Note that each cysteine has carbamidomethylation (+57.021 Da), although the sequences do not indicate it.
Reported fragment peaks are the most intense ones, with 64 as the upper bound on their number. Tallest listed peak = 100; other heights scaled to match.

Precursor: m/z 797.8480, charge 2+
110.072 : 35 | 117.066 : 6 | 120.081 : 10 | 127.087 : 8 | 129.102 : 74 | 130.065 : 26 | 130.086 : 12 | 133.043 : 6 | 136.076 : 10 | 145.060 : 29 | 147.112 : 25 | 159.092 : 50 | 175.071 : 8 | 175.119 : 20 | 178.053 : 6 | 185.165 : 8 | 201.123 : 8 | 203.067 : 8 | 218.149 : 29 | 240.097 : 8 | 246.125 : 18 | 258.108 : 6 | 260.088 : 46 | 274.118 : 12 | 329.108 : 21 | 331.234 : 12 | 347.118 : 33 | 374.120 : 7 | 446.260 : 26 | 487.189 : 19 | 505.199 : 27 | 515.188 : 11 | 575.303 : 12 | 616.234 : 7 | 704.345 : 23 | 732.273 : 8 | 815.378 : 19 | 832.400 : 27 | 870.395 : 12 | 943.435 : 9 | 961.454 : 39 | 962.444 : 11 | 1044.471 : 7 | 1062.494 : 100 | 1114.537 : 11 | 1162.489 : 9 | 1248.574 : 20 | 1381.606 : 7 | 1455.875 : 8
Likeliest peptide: SGDSWTEQEEDIAK - very high, 99%
Molecular formula: C66H99N17O29; Calculated monoisotopic mass: 1593.6795 Da; Bonds covered: 12 of 13; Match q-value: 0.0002; Source protein: Dihydropteridine reductase (DPMN_164062, A0A9D4EX11); Order taken from the database: S1-G2
Interpreted peaks:
110.072 : 35 "n/a" | 117.066 : 6 "a2" | 120.081 : 10 "n/a" | 127.087 : 8 "n/a" | 129.102 : 74 "y1-H2O" | 130.065 : 26 "n/a" | 130.086 : 12 "y1-NH3" | 133.043 : 6 "n/a" | 136.076 : 10 "n/a" | 145.060 : 29 "b2" | 147.112 : 25 "y1" | 159.092 : 50 "imm(W)" | 175.071 : 8 "internal-DS-CO" | 175.119 : 20 "n/a" | 178.053 : 6 "n/a" | 185.165 : 8 "n/a" | 201.123 : 8 "y2-NH3" | 203.067 : 8 "internal-DS" | 218.149 : 29 "y2" | 240.097 : 8 "internal-EQ-H2O" | 246.125 : 18 "internal-SW-CO" | 258.108 : 6 "internal-EQ" | 260.088 : 46 "b3" | 274.118 : 12 "internal-SW" | 329.108 : 21 "b4-H2O" | 331.234 : 12 "y3" | 347.118 : 33 "b4" | 374.120 : 7 "internal-EED" | 446.260 : 26 "y4" | 487.189 : 19 "n/a" | 505.199 : 27 "n/a" | 515.188 : 11 "b5-H2O" | 575.303 : 12 "y5" | 616.234 : 7 "b6-H2O" | 704.345 : 23 "y6" | 732.273 : 8 "n/a" | 815.378 : 19 "y7-NH3" | 832.400 : 27 "y7" | 870.395 : 12 "n/a" | 943.435 : 9 "y8-H2O" | 961.454 : 39 "y8" | 962.444 : 11 "n/a" | 1044.471 : 7 "n/a" | 1062.494 : 100 "y9" | 1114.537 : 11 "n/a" | 1162.489 : 9 "n/a" | 1248.574 : 20 "y10" | 1381.606 : 7 "n/a" | 1455.875 : 8 "n/a"

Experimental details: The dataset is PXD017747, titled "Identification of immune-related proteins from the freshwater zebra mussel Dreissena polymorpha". The sample comes from Dreissena polymorpha. enzyme=trypsin. Acquisition instrument: Q Exactive HF.